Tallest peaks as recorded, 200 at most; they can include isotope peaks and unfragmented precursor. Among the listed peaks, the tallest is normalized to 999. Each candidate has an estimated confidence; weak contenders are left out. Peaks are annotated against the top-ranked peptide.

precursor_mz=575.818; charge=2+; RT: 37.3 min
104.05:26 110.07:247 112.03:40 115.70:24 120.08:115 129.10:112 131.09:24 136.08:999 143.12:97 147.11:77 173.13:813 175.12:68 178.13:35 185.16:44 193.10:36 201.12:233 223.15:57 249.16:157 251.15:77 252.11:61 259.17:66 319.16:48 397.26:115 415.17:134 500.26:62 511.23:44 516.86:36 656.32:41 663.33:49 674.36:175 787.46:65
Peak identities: y1 +K 147.11 | y3 +HL 397.26 | y5 +YN 674.36 | y6 +I 787.46 | b2 +SL 201.12 | y1-H2O 129.10 | a2 173.13 | internal HL-CO 223.15 | internal HL 251.15 | internal NH 252.11 | internal YNH 415.17 | imm. H 110.07 | imm. Y 136.08
Best hit: SLYIYNHLK 98%
Modified residues: none; Chemical formula: C55H83N13O14; Calculated monoisotopic mass: 1149.6182 Da; Intensity explained: 76%; Bond coverage: 5 of 8; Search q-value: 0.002; Protein match: Glycosyl hydrolase (TPE_1945, S6A8U1); Protein positions: 341-349; Measured neutral mass: 1149.621 Da; Order not fixed by the main ion series: S1-L2, Y5-N6, H7-L8

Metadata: Conditions of this sample: organism: Treponema pedis; material: cell pellet. The proteins had been digested by trypsin. The instrument used was Q Exactive.